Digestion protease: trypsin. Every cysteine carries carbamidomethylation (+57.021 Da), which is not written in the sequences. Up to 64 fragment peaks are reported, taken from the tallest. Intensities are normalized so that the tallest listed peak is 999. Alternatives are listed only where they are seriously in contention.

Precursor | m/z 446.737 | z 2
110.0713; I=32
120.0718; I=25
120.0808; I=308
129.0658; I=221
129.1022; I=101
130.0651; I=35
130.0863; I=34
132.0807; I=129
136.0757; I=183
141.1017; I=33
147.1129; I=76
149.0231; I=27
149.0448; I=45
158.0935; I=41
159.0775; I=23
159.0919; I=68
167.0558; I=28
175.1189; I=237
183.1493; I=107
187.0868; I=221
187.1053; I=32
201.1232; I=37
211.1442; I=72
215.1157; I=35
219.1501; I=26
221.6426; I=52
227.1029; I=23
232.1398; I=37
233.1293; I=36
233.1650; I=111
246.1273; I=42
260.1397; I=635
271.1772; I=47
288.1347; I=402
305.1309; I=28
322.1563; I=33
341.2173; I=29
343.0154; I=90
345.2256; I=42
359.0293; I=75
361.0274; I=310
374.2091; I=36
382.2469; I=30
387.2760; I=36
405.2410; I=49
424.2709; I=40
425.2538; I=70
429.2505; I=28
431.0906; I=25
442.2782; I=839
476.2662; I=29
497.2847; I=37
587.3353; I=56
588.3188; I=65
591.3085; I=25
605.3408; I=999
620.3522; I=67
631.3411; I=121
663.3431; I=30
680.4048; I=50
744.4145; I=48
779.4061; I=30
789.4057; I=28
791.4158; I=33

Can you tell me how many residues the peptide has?
Its length is 7 residues.

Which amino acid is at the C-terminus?
Arginine, written R.

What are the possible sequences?
TWYPLGR
Match probability: 99%
Next best: nothing close

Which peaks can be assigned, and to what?
136.0757	Imm-Y
158.0935	y1-NH3
159.0919	Imm-W
175.1189	y1
183.1493	int(PL-CO)
211.1442	int(PL)
215.1157	y2-NH3
221.6426	y4^2
232.1398	y2
260.1397	a2
288.1347	b2
345.2256	y3
374.2091	int(YPL)
425.2538	y4-NH3
442.2782	y4
588.3188	y5-NH3
605.3408	y5
791.4158	y6

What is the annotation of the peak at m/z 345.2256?
What appears at m/z 345.2256 is y3, namely the last 3 residues (LGR), charge 1+.

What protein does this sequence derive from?
Dolichyl-diphosphooligosaccharide--protein glycosyltransferase subunit STT3 (STT3, P39007), residues 74 to 80.

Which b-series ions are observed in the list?
b2.

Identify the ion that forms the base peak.
The signal at m/z 605.3408 is annotated y5: the last 5 residues (YPLGR), charge 1+.